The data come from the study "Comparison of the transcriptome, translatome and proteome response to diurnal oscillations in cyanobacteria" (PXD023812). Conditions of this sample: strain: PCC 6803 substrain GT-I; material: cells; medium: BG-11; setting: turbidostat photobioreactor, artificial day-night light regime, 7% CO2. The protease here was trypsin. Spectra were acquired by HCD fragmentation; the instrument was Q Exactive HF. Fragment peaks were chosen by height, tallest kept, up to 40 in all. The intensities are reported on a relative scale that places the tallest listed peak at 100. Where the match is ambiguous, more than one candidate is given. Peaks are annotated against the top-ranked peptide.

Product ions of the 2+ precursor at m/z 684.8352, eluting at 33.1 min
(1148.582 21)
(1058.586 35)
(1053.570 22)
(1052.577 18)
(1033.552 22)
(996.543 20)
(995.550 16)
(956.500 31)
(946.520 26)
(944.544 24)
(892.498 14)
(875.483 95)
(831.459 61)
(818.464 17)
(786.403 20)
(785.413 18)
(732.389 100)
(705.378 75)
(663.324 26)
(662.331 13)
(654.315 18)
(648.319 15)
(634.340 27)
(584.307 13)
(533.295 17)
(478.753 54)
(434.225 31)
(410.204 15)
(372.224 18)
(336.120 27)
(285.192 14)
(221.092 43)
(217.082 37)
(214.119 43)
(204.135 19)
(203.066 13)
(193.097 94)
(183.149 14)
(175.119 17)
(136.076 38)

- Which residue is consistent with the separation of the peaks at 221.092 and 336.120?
  Spacing 115.028 -> aspartate (D), residue mass 115.027.

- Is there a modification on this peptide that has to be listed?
  None to report.

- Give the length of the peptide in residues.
  Length: 14 residues.

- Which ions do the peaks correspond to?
  204.135  y2
434.225  y4
533.295  y5
634.340  y6
705.378  y7
818.464  y8
875.483  y9
946.520  y10
1033.552  y11
1148.582  y12
221.092  b2
336.120  b3
193.097  a2
203.066  internal DS
136.076  Imm-Y

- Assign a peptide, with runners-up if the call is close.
  GYDSAGIATVTEGK
Est. probability: 99%

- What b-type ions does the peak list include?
  b2 and b3.